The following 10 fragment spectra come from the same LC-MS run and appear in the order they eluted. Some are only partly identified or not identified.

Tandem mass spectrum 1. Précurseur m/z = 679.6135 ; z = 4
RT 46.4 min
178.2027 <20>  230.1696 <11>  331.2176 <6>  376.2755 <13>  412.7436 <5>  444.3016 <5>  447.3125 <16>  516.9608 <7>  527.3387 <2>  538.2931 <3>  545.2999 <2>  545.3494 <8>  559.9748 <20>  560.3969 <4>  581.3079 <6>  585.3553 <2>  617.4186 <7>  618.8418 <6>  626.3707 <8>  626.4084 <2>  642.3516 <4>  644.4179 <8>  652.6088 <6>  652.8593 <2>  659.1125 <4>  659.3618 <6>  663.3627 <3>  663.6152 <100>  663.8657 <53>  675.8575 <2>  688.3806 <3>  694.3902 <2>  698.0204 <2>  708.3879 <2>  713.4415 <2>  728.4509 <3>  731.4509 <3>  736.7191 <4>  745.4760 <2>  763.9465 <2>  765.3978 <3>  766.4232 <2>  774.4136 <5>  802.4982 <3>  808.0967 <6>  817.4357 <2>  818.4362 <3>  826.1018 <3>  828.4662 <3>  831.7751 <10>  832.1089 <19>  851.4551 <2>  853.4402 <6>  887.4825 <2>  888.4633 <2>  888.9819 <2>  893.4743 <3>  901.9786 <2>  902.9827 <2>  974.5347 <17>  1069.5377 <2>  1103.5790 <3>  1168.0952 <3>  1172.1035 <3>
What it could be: no confident match
Neutral mass: 2714.425 Da

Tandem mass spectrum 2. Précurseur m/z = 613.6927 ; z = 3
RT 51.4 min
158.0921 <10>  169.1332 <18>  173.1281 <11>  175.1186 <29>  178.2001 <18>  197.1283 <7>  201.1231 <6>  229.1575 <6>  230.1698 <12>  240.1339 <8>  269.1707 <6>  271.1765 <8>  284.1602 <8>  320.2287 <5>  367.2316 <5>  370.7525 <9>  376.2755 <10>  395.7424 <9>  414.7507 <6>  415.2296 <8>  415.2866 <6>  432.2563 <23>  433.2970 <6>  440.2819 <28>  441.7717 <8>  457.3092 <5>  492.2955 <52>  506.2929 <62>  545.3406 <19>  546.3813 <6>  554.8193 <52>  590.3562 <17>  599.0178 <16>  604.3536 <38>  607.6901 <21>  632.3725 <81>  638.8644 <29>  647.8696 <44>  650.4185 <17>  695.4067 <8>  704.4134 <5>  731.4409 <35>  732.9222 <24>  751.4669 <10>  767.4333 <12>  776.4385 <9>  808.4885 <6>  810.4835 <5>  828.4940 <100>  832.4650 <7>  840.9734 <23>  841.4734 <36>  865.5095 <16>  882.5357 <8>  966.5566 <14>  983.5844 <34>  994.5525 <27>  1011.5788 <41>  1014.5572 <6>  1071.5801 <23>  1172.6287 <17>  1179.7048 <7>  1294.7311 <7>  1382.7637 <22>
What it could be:
  [+229.1629]-ARPLTGGEPVSLGSLR - secure
Chemical formula: C77[13C]4H140N23[15N]O24
Calculated mass: 1838.0577 Da
Matched intensity: 79%
Neutral mass: 1838.056 Da
Order not shown by the fragments: A1-R2, P3-L4
Matched peaks: y1-NH3 at 158.09; int(PV-CO) at 169.13; int(SL-CO) at 173.13; y1 at 175.12; int(PV) at 197.13; int(SL) at 201.12; b2²⁺ at 229.16; intact tag at 230.17; b3-NH3²⁺ at 269.17; y2-NH3 at 271.18; int(PVS) at 284.16; y8²⁺ at 414.75; y4-NH3 at 415.23; y4 at 432.26; b2-NH3 at 440.28; b7²⁺ at 441.77; b2 at 457.31; b8²⁺ at 506.29; y5 at 545.34; b9²⁺ at 554.82; b10²⁺ at 604.35; p-H2O³⁺ at 607.69; y6 at 632.37; b11-H2O²⁺ at 638.86; b11²⁺ at 647.87; b4-NH3 at 650.42; b12-H2O²⁺ at 695.41; b12²⁺ at 704.41; y7 at 731.44; b13²⁺ at 732.92; b5-NH3 at 751.47; b14-H2O²⁺ at 767.43; b14²⁺ at 776.44; b6-NH3 at 808.49; y8-H2O at 810.48; y8 at 828.49; b7-NH3 at 865.51; b7 at 882.54; a8 at 983.58; b8-NH3 at 994.55; b8 at 1011.58; y10 at 1014.56; y11 at 1071.58; y12 at 1172.63; b11 at 1294.73; y14 at 1382.76

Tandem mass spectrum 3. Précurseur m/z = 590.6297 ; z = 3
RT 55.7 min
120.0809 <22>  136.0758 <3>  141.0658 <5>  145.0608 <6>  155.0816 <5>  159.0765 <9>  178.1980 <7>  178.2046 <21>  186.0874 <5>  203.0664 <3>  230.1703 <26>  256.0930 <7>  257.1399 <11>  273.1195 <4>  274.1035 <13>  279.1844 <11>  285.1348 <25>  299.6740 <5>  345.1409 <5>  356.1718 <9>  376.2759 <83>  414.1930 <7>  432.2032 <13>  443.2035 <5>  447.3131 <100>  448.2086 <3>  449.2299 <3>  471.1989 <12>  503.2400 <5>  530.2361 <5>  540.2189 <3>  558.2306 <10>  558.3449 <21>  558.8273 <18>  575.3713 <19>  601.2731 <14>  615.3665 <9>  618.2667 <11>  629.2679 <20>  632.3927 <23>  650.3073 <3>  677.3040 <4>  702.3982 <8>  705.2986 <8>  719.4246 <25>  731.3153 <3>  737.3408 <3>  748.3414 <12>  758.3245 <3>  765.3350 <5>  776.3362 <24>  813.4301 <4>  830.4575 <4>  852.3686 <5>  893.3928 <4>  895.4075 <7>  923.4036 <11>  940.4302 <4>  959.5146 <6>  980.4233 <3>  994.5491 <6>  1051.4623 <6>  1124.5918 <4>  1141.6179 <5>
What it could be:
  ASDAFHFFQSGQAK[+229.1629] - secure
Chemical formula: C78[13C]4H117N20[15N]O23
Calculated mass: 1768.8736 Da
Matched intensity: 77%
Neutral mass: 1768.867 Da
Order not shown by the fragments: A1-S2, F5-H6
Matched peaks: Imm-F at 120.08; b2-H2O at 141.07; int(SG) at 145.06; b2 at 159.08; int(GQ) at 186.09; int(SD) at 203.07; intact tag at 230.17; b3-H2O at 256.09; int(FH-CO) at 257.14; int(QSG) at 273.12; b3 at 274.10; int(FH) at 285.13; b4 at 345.14; int(AFH) at 356.17; y1 at 376.28; int(FHF) at 432.20; y2 at 447.31; int(DAFH) at 471.20; int(AFHF) at 503.24; y3-NH3 at 558.34; y3 at 575.37; a6 at 601.27; y4-NH3 at 615.37; b6 at 629.27; y4 at 632.39; y5-NH3 at 702.40; y5 at 719.42; a7 at 748.34; b7-H2O at 758.32; b7 at 776.34; y6-NH3 at 830.46; a8 at 895.41; b8 at 923.40; y7 at 994.55; b9 at 1051.46; y8-NH3 at 1124.59; y8 at 1141.62

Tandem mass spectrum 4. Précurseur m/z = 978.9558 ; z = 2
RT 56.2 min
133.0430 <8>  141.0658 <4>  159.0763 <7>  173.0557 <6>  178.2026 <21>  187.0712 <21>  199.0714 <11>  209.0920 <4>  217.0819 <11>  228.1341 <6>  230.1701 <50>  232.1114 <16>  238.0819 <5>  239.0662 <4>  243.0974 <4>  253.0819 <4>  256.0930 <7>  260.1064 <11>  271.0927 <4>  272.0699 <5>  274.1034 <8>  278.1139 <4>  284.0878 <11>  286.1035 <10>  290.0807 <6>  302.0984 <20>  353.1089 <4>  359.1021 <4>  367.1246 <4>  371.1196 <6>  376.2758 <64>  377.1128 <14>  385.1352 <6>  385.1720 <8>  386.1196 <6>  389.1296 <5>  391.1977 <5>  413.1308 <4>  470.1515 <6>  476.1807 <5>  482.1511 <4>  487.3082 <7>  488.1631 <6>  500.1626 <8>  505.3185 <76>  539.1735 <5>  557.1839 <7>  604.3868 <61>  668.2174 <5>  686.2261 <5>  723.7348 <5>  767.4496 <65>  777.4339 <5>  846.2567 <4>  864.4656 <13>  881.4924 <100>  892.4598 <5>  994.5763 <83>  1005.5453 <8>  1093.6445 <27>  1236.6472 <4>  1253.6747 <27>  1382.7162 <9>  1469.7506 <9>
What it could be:
  GEDGESEC[+57.0215]VINYVEK[+229.1629] - secure
Chemical formula: C79[13C]4H130N19[15N]O32S
Calculated mass: 1955.8985 Da
Matched intensity: 84%
Neutral mass: 1955.897 Da
Order not shown by the fragments: G1-E2, G4-E5
Matched peaks: Imm-C(cam) at 133.04; a2 at 159.08; int(DG) at 173.06; b2 at 187.07; int(ES-H2O) at 199.07; int(ES) at 217.08; int(IN) at 228.13; intact tag at 230.17; int(C[+57.0215]V-CO) at 232.11; int(C[+57.0215]V) at 260.11; int(EC[+57.0215]-H2O) at 272.07; a3 at 274.10; int(NY) at 278.11; b3-H2O at 284.09; int(EC[+57.0215]) at 290.08; b3 at 302.10; int(SEC[+57.0215]-H2O) at 359.10; y1 at 376.28; int(SEC[+57.0215]) at 377.11; int(DGES) at 389.13; int(INY) at 391.20; b5-H2O at 470.15; int(SEC[+57.0215]V) at 476.18; y2-H2O at 487.31; b5 at 488.16; y2 at 505.32; b6-H2O at 557.18; y3 at 604.39; b7-H2O at 686.23; y4 at 767.45; b8-H2O at 846.26; y5-NH3 at 864.47; y5 at 881.49; y6 at 994.58; y7 at 1093.64; y8-NH3 at 1236.65; y8 at 1253.67; y9 at 1382.72; y10 at 1469.75

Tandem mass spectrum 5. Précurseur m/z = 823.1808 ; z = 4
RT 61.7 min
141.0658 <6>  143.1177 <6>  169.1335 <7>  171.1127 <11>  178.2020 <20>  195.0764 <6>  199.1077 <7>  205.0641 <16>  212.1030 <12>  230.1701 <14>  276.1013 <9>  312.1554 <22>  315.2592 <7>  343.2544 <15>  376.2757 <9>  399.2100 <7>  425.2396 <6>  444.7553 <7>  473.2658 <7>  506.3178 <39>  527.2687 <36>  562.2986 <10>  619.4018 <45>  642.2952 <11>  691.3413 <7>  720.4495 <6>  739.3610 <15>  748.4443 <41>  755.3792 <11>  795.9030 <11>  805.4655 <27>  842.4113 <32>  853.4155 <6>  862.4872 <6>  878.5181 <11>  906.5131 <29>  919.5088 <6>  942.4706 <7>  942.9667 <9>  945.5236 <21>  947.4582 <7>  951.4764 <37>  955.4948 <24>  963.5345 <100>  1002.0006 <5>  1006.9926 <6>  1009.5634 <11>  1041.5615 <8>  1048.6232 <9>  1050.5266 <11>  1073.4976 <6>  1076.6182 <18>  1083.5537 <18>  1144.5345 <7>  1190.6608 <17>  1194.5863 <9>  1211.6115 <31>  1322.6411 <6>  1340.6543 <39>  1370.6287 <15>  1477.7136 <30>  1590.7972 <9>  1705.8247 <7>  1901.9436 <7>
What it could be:
  [+229.1629]-LYLEGTGINPTPVDLHEQQLSLN[+0.9840]QHSR - secure
Chemical formula: C141[13C]4H230N39[15N]O47
Calculated mass: 3288.6942 Da
Matched intensity: 84%
Neutral mass: 3288.694 Da
Order not shown by the fragments: P12-V13, H25-R27
Matched peaks: int(GI-CO) at 143.12; int(GI) at 171.11; int(PT) at 199.11; int(NP) at 212.10; intact tag at 230.17; int(PVD) at 312.16; a1 at 315.26; b1 at 343.25; y3 at 399.21; int(PVDL) at 425.24; b2 at 506.32; y4 at 527.27; int(PVDLH) at 562.30; b3 at 619.40; y5 at 642.30; int(PVDLHE) at 691.34; a4 at 720.45; y12²⁺ at 739.36; b4 at 748.44; y6 at 755.38; y13²⁺ at 795.90; b5 at 805.47; y7 at 842.41; y14²⁺ at 853.42; a6 at 878.52; b6 at 906.51; y16-H2O²⁺ at 942.47; y16-NH3²⁺ at 942.97; b7-H2O at 945.52; y16²⁺ at 951.48; y8 at 955.49; b7 at 963.53; y17²⁺ at 1002.00; a8 at 1048.62; y18²⁺ at 1050.53; b8 at 1076.62; y9 at 1083.55; b9 at 1190.66; y10-NH3 at 1194.59; y10 at 1211.61; y11-H2O at 1322.64; y11 at 1340.65; y12 at 1477.71; y13 at 1590.80; y14 at 1705.82; y16 at 1901.94

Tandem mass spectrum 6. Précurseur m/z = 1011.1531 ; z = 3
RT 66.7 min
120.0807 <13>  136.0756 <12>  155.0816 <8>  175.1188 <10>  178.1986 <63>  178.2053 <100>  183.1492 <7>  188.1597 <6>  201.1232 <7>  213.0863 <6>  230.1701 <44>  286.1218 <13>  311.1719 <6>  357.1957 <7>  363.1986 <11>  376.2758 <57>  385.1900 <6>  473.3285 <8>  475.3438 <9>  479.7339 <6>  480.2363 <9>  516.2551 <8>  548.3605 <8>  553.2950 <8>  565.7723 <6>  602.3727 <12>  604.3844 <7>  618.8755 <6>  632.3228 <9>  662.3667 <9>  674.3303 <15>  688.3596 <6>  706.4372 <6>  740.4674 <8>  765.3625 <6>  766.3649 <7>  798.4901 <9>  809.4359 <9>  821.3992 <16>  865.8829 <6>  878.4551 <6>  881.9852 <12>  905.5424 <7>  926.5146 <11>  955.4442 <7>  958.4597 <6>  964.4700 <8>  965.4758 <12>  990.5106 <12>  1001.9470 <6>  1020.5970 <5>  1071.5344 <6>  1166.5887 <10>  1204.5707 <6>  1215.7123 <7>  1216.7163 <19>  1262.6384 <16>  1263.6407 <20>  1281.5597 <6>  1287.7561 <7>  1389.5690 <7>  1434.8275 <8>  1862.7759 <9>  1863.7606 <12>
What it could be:
  [+229.1629]-DSNQFHATC[+57.0215]LDTFPPISYLNDTSR isolated at M+3 - probable
Chemical formula: C129[13C]4H199N34[15N]O44S
Calculated mass: 3027.4235 Da
Matched intensity: 24%
Neutral mass: 3030.437 Da (M+3 peak)
Order not shown by the fragments: D1-Q4, A7-T8, C9-F13, P14-I16, S17-D21, T22-S23
Matched peaks: Imm-F at 120.08; Imm-Y at 136.08; y1 at 175.12; intact tag at 230.17; y3 at 363.20; b6²⁺ at 479.73; b6²⁺ isotope at 480.24; b8²⁺ at 565.77; b4 at 674.33; b5 at 821.40; y8 at 955.44; b6 at 958.46; y11 at 1262.64; y11 isotope at 1263.64

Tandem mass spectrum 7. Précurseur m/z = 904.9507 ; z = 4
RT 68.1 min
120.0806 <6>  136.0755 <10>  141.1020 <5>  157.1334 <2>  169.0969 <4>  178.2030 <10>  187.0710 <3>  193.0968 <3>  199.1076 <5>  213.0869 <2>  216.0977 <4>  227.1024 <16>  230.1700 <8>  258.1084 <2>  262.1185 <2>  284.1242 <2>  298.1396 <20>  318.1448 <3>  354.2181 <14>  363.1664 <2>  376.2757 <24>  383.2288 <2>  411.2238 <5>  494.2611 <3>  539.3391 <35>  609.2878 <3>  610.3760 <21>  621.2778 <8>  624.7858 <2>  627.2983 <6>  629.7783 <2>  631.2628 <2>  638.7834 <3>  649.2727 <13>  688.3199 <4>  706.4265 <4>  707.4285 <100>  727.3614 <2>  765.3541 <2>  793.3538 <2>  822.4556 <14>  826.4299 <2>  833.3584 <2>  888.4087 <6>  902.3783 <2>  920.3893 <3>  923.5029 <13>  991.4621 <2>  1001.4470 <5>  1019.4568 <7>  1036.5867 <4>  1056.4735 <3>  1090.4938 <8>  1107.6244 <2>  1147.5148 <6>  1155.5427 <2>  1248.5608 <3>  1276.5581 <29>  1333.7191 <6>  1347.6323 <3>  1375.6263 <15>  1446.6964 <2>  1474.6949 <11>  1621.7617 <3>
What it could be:
  GYSFGHPSSVAGEVVFNTGLGGYPEALTDPAYK[+229.1629] - secure
Chemical formula: C163[13C]4H243N38[15N]O51
Calculated mass: 3615.7725 Da
Matched intensity: 91%
Neutral mass: 3615.774 Da
Order not shown by the fragments: G1-H6, P7-S8, N17-Y23, P24-E25
Matched peaks: Imm-F at 120.08; Imm-Y at 136.08; int(PA-CO) at 141.10; int(PA) at 169.10; int(GE) at 187.07; a2 at 193.10; int(PE-CO) at 199.11; int(DP) at 213.09; int(NT) at 216.10; int(PE) at 227.10; intact tag at 230.17; int(AGE) at 258.11; int(FN) at 262.12; int(DPA) at 284.12; int(PEA) at 298.14; int(GYP) at 318.14; y4²⁺ at 354.22; int(FNT) at 363.17; y1 at 376.28; int(PEAL) at 411.22; y2 at 539.34; y3 at 610.38; a6 at 621.28; int(PEALTD) at 627.30; b13-H2O²⁺ at 629.78; b6-H2O at 631.26; b13²⁺ at 638.78; b6 at 649.27; b14²⁺ at 688.32; y4 at 707.43; y5 at 822.46; b8 at 833.36; b9-H2O at 902.38; b9 at 920.39; y6 at 923.50; a10 at 991.46; b10-H2O at 1001.45; b10 at 1019.46; y7 at 1036.59; b11 at 1090.49; y8 at 1107.62; b12 at 1147.51; a13 at 1248.56; b13 at 1276.56; y10 at 1333.72; b27²⁺ at 1347.63; b14 at 1375.63; a15 at 1446.70; b15 at 1474.69; b16 at 1621.76

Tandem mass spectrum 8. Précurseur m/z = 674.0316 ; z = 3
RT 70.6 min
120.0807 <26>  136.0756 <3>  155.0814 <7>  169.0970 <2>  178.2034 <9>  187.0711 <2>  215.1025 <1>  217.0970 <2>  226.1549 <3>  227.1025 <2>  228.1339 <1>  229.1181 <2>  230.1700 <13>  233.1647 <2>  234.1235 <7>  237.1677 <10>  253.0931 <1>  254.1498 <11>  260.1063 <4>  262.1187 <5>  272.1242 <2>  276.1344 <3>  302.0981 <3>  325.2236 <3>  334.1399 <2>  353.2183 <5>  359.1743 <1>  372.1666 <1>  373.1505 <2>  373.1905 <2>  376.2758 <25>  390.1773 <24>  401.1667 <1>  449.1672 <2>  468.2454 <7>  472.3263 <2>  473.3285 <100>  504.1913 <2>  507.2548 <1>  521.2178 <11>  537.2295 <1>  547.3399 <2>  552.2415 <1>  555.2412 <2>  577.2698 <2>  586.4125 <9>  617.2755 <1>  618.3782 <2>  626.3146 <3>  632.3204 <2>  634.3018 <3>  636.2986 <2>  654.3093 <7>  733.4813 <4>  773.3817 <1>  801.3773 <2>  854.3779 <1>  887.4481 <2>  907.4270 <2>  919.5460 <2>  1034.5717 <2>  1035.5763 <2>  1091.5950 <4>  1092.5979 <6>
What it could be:
  NFQMIPGVVDGEFLPK[+229.1629] - secure
Chemical formula: C91[13C]4H147N20[15N]O25S
Calculated mass: 2019.0702 Da
Matched intensity: 80%
Neutral mass: 2019.073 Da
Order not shown by the fragments: N1-F2, P6-V8, G11-E12
Matched peaks: Imm-F at 120.08; int(PG) at 155.08; int(GE) at 187.07; int(VD) at 215.10; intact tag at 230.17; a2 at 234.12; y2²⁺ at 237.17; int(PGV) at 254.15; int(QM) at 260.11; b2 at 262.12; int(VDG) at 272.12; int(FQ) at 276.13; int(DGE) at 302.10; int(GEF) at 334.14; int(PGVV) at 353.22; b3-H2O at 372.17; b3-NH3 at 373.15; int(QMI) at 373.19; y1 at 376.28; b3 at 390.18; int(VDGE) at 401.17; int(DGEF) at 449.17; int(PGVVD) at 468.25; y2 at 473.33; b4-NH3 at 504.19; b4 at 521.22; y3 at 586.41; b5-NH3 at 617.28; b5 at 634.30; y4 at 733.48; b8 at 887.45; y6 at 919.55; y7 at 1034.57; y7 isotope at 1035.58

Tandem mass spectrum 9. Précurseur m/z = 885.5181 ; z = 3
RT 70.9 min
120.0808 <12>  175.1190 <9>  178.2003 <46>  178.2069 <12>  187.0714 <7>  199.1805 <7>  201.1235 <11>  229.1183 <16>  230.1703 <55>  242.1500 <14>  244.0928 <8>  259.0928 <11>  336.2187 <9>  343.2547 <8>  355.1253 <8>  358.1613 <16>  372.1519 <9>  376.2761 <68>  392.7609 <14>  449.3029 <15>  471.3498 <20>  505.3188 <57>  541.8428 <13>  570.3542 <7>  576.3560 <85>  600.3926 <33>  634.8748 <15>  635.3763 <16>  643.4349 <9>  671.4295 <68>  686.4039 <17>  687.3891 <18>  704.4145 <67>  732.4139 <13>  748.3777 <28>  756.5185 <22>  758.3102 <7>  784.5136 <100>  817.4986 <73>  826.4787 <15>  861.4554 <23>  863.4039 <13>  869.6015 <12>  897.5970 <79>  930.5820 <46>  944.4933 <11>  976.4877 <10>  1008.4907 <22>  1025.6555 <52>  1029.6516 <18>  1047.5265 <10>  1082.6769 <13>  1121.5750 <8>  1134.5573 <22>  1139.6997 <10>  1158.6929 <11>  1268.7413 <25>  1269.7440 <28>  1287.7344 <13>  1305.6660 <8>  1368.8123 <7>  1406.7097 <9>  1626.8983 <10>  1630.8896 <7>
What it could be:
  K[+229.1629]LEALLQGGEVEEVILQAEK[+229.1629] - secure
Chemical formula: C113[13C]8H206N26[15N]2O37
Calculated mass: 2653.5308 Da
Matched intensity: 78%
Neutral mass: 2653.532 Da
Order not shown by the fragments: K1-L2
Matched peaks: int(GE) at 187.07; int(EV-CO) at 201.12; int(EV) at 229.12; intact tag at 230.17; int(LQ) at 242.15; int(GGE) at 244.09; int(EE) at 259.09; b4²⁺ at 336.22; int(EVE) at 358.16; int(QGGE) at 372.15; y1 at 376.28; b5²⁺ at 392.76; b6²⁺ at 449.30; b2 at 471.35; y2 at 505.32; b8²⁺ at 541.84; b9²⁺ at 570.35; y3 at 576.36; b3 at 600.39; b10²⁺ at 634.87; b10²⁺ isotope at 635.38; a4 at 643.43; b4 at 671.43; y4-H2O at 686.40; y4-NH3 at 687.39; y4 at 704.41; a5 at 756.52; b5 at 784.51; y5 at 817.50; a6 at 869.60; b6 at 897.60; y6 at 930.58; b7 at 1025.66; y7 at 1029.65; b8 at 1082.68; b9 at 1139.70; y8 at 1158.69; b10 at 1268.74; b10 isotope at 1269.74; y9 at 1287.73

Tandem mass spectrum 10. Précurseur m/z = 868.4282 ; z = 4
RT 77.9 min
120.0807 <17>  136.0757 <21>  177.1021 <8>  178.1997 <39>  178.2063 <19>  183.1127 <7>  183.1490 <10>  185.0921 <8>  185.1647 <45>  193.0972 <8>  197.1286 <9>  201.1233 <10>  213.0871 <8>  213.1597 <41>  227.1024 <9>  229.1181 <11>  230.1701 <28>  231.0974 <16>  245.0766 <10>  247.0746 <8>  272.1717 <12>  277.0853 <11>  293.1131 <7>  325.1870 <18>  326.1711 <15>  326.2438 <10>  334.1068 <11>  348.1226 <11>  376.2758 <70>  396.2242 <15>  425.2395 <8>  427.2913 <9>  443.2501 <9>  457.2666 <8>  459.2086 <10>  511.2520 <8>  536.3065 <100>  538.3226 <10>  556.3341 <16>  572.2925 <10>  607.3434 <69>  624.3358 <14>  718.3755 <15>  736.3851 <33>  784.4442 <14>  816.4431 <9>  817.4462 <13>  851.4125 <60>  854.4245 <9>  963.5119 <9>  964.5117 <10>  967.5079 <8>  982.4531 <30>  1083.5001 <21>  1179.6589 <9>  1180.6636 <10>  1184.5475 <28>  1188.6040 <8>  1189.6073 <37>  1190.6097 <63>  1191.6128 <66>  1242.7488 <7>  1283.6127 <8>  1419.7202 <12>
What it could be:
  VIITEIDPINALQAAM[+15.9949]EGYEVTTMDEAC[+57.0215]K[+229.1629] - secure
Chemical formula: C146[13C]4H245N34[15N]O52S3
Calculated mass: 3469.6870 Da
Matched intensity: 66%
Neutral mass: 3469.684 Da
Order not shown by the fragments: V1-I2, I6-D7, P8-A11, L12-E20
Matched peaks: Imm-Y at 136.08; int(VT-H2O) at 183.11; int(DP-CO) at 185.09; a2 at 185.16; int(VT) at 201.12; int(DP) at 213.09; b2 at 213.16; int(ID) at 229.12; intact tag at 230.17; int(TE) at 231.10; int(DE) at 245.08; int(MD) at 247.07; int(M[+15.9949]E) at 277.09; int(YE) at 293.11; int(PIN) at 325.19; int(IDP) at 326.17; b3 at 326.24; int(M[+15.9949]EG) at 334.11; int(AM[+15.9949]E) at 348.12; y1 at 376.28; int(PINA) at 396.22; b4 at 427.29; int(IITE) at 457.27; int(TEID) at 459.21; y2 at 536.31; b5-H2O at 538.32; b5 at 556.33; y3 at 607.34; y4-H2O at 718.38; y4 at 736.39; b7 at 784.44; y5 at 851.41; y6 at 982.45; y7 at 1083.50; b11 at 1179.66; b11 isotope at 1180.66; y8 at 1184.55; y9 at 1283.61

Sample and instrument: Material from Mus musculus was analysed. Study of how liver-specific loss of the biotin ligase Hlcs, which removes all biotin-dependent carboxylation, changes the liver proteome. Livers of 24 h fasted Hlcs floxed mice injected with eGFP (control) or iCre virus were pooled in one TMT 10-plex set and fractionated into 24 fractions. Sample details: run type: fraction series; material: liver; genotype: Hlcs floxed; time: 24 h fasted; tmt mix: eGFP-injected control and iCre-injected Hlcs liver knockout; fraction: 3. Enzymatic digestion was performed using trypsin. Tandem mass spectra were obtained on Orbitrap Fusion Lumos by means of HCD fragmentation.